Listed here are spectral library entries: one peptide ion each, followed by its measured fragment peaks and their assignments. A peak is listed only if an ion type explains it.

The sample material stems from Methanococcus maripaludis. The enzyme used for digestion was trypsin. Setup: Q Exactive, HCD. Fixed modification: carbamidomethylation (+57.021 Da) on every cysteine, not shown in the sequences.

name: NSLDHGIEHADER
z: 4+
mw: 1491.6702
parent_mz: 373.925
moz: [110.072, 175.119, 225.099, 253.094, 304.162, 314.147, 355.168, 393.515, 419.189, 463.721, 490.228, 532.251, 580.755, 589.763, 627.286, 756.325]
intensity: [999, 332, 161, 105, 716, 276, 239, 317, 206, 121, 322, 256, 127, 131, 105, 94]
annotation: ["immonium H", "y1", "DH-CO internal", "DH internal", "y2", "y5²⁺", "y9³⁺", "y10³⁺", "y3", "y8²⁺", "y4", "y9²⁺", "y10-H2O²⁺", "y10²⁺", "y5", "y6"]
Match confidence: confident, 99%